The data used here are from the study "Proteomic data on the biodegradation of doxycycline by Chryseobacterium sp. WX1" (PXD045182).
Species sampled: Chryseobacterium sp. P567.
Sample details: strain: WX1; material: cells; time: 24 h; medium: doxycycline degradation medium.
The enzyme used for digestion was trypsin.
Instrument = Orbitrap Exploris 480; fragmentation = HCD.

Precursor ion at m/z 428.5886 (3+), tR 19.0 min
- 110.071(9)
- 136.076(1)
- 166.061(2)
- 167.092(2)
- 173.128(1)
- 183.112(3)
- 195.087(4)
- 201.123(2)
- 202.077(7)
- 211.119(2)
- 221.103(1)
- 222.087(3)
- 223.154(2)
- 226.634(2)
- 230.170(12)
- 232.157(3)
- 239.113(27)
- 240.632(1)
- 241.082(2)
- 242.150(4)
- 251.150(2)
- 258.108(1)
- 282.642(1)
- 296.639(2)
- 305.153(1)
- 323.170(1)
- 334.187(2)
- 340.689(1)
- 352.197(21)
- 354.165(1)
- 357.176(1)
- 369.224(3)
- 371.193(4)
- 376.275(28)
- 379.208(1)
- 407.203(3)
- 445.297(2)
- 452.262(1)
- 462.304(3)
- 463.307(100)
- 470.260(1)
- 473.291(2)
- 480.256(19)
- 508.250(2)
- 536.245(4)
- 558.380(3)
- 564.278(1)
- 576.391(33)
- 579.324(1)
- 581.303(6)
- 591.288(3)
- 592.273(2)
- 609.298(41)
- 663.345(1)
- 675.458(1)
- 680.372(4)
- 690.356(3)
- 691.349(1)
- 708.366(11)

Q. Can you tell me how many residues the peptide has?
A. It has 9 residues.

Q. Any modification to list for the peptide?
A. Yes, namely a TMT 6/10/11-plex tag on K9.

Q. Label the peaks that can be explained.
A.
y1 +K[TMT6plex]: 376.275
y2 +S: 463.307
y2++: 232.157
y3 +I: 576.391
y4 +V: 675.458
b2 +TH: 239.113
b3 +L: 352.197
b4 +Q: 480.256
b4++: 240.632
b5 +E: 609.298
b5++: 305.153
b6 +V: 708.366
y2-H2O: 445.297
y2-H2O++: 223.154
y3-H2O: 558.380
b2-H2O: 221.103
b3-H2O: 334.187
b5-H2O: 591.288
b5-NH3: 592.273
b5-NH3++: 296.639
b6-H2O: 690.356
a2: 211.119
a4: 452.262
a5: 581.303
a6: 680.372
internal-IS-CO: 173.128
internal-IS-H2O: 183.112
internal-IS: 201.123
internal-LQ: 242.150
internal-HL: 251.150
internal-QE: 258.108
internal-QEV: 357.176
internal-LQE: 371.193
internal-HLQ: 379.208
internal-LQEV: 470.260
internal-HLQE: 508.250
H immonium: 110.071
whole tag: 230.170

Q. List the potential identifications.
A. THLQEVISK[TMT6plex]
ID confidence: 99%
Lower-ranked matches: nothing close

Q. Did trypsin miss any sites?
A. None present.